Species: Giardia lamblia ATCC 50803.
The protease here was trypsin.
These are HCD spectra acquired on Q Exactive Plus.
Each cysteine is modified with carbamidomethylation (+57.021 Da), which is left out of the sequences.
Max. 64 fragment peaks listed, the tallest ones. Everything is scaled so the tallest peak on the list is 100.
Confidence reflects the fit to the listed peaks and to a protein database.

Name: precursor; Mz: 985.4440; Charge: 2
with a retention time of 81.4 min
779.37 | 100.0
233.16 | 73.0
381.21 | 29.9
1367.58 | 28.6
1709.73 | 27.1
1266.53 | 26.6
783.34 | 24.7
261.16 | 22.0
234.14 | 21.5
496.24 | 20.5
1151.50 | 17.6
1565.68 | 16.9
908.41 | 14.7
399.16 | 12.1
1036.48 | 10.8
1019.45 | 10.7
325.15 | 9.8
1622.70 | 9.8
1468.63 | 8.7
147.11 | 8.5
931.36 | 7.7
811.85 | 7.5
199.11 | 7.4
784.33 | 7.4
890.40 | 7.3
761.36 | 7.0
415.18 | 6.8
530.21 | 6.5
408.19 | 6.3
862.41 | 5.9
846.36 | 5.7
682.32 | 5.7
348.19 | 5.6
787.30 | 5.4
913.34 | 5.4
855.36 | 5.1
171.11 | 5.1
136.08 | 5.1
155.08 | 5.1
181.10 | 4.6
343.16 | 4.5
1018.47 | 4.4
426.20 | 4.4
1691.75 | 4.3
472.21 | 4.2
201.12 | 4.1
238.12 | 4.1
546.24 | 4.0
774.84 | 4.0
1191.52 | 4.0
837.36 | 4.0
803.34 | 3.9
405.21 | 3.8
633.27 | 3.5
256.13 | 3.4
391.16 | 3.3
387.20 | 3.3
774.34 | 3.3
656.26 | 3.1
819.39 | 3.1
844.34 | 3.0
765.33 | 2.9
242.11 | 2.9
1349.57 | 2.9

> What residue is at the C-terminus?
Lysine (K)

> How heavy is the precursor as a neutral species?
1968.873 Da, which is the difference m/z − 1.00728 multiplied by 2.

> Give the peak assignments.
147.11 [y1] | 155.08 [GP internal] | 171.11 [PT-CO internal] | 181.10 [PT-H2O internal] | 199.11 [PT internal] | 201.12 [IS internal] | 233.16 [a2] | 234.14 [y2] | 238.12 [GPT-H2O internal] | 242.11 [SGP internal] | 256.13 [GPT internal] | 261.16 [b2] | 343.16 [SGPT internal] | 348.19 [b3] | 381.21 [y3] | 387.20 [b4-H2O] | 399.16 [PWD internal] | 405.21 [b4] | 415.18 [PTTD internal] | 496.24 [y4] | 530.21 [PTTDD internal] | 546.24 [PWDF internal] | 633.27 [PWDFS internal] | 682.32 [y5] | 761.36 [y6-H2O] | 774.34 [y13-H2O++] | 774.84 [y13-NH3++] | 779.37 [y6] | 783.34 [y13++] | 803.34 [y14-NH3++] | 811.85 [y14++] | 819.39 [b8] | 846.36 [y15-H2O++] | 855.36 [y15++] | 890.40 [y7-H2O] | 908.41 [y7] | 1018.47 [y8-H2O] | 1019.45 [y8-NH3] | 1036.48 [y8] | 1151.50 [y9] | 1191.52 [b11] | 1266.53 [y10] | 1349.57 [y11-H2O] | 1367.58 [y11] | 1468.63 [y12] | 1565.68 [y13] | 1622.70 [y14] | 1709.73 [y15]

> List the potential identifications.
{"FISGPTTDDQEPWDFSK": "very strong"}

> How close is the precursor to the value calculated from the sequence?
Error in ppm: -0.4 (calculated m/z 985.4443).

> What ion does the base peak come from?
The ion y6 accounts for m/z 779.37: the last 6 residues (PWDFSK), charge 1+.

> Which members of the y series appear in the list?
y1, y2, y3, y4, y5, y6, y7, y8, y9, y10, y11, y12, y13, y14 and y15.

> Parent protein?
Phospholipase B-like (GL50803_0093548, A8BTQ0, Giardia intestinalis), residues 496 to 512.